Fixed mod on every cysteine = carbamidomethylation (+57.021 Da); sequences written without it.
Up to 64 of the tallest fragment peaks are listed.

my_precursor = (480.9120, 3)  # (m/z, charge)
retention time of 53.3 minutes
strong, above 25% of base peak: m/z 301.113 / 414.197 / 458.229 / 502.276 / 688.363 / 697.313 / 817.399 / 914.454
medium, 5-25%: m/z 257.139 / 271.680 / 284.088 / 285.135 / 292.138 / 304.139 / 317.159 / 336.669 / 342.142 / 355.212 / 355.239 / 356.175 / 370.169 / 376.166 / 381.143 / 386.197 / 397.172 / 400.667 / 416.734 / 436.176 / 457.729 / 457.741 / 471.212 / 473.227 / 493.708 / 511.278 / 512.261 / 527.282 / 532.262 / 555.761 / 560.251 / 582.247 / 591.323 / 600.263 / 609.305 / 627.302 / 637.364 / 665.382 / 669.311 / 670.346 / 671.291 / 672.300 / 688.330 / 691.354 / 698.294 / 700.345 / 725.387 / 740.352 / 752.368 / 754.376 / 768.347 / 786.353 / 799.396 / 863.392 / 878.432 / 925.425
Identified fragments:
355.212 → y3 +HAK
502.276 → y4 +F
688.363 → y5 +W
817.399 → y6 +E
914.454 → y7 +P
457.729 → y7(2+)
414.197 → b4
527.282 → b5 +I
799.396 → y6-H2O
627.302 → y10-NH3(2+)
397.172 → b4-NH3
301.113 → int. GQD
356.175 → int. FHA
471.212 → int. WFH
560.251 → int. PEWF
697.313 → int. PEWFH
768.347 → int. PEWFHA
Top hit: IGQDIPEWFHAK
ID confidence: 99%
Runners-up: none
Molecular formula: C68H97N17O18; Theoretical neutral mass: 1439.7197 Da; Mass error: -3.9 ppm; Share of listed intensity explained: 54%; Bonds covered: 6 of 11; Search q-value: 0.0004

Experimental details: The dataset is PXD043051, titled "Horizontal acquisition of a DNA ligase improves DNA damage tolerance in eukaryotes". Sample origin: Adineta vaga. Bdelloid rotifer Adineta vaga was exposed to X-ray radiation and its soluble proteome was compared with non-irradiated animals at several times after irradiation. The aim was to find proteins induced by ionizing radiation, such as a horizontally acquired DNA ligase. The peptides come from proteins digested with trypsin. MS/MS acquired on timsTOF Pro.